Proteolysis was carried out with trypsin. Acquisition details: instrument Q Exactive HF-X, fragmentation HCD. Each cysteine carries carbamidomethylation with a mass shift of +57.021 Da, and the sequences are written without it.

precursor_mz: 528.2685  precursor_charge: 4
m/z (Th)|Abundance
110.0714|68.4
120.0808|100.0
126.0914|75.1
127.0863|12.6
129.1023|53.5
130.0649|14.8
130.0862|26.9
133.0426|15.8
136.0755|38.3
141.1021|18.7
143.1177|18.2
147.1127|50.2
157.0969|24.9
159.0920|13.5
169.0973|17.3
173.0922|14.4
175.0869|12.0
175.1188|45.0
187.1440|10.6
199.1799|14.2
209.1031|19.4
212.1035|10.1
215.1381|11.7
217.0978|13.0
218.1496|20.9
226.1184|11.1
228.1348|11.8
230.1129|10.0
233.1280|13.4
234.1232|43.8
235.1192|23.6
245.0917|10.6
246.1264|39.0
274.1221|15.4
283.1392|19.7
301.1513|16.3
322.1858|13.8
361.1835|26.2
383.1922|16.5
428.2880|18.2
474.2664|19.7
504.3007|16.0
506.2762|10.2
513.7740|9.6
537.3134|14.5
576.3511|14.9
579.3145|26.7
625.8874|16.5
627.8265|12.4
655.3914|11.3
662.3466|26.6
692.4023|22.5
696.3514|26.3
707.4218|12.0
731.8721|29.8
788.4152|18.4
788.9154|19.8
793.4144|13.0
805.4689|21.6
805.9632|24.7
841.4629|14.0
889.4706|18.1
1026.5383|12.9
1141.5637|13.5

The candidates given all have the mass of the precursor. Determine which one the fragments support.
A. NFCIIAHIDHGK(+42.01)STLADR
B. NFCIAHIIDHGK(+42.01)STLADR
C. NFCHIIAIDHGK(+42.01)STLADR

NFCIIAHIDHGK(+42.01)STLADR, listed as A.

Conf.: 99%
Identified fragments: {"120.08": "imm(F)", "126.09": "imm(K(ac)-NH3)", "110.07": "imm(H)", "175.12": "y1", "234.12": "a2", "731.87": "y13++", "662.35": "y6", "696.35": "y12++", "361.18": "y3", "788.92": "y14++ isotope", "474.27": "y4", "788.42": "y14++", "143.12": "imm(K(ac))", "889.47": "y8", "133.04": "imm(C(cam))", "322.19": "int(IAH)", "1141.56": "y10", "1026.54": "y9", "627.83": "y11++", "245.09": "b2-NH3", "513.77": "y9++"}